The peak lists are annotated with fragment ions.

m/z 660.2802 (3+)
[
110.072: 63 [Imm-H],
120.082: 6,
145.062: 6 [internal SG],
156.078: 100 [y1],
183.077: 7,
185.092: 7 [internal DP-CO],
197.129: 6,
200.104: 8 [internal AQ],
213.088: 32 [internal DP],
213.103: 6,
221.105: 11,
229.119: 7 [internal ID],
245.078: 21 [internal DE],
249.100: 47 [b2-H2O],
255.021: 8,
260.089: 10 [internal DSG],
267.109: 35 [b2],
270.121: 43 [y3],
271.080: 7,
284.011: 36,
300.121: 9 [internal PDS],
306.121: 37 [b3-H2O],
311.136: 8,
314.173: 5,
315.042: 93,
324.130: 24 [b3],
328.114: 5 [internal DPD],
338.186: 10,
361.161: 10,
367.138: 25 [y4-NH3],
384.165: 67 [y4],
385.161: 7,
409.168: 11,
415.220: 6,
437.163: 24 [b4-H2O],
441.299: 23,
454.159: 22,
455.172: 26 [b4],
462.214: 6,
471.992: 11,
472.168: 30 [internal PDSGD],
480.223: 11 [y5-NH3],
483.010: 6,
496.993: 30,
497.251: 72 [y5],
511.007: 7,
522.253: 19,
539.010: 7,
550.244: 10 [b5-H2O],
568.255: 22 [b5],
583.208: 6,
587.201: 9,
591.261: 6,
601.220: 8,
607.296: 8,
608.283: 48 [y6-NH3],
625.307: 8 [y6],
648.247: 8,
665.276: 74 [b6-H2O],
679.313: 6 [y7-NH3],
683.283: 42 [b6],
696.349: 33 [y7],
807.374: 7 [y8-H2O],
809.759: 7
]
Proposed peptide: EHGMIDPDSGDEAQLNGGH, 0.99
Molecular formula: C79H119N25O33S
Theoretical neutral mass: 1977.8123 Da
Precursor error: +3.3 ppm
Intensity explained: 70%
Bond coverage: 11 of 18
Protein match: Cell cycle checkpoint protein RAD17 (RAD17, O75943)

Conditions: The sample comes from Homo sapiens. Spectra were acquired by HCD fragmentation.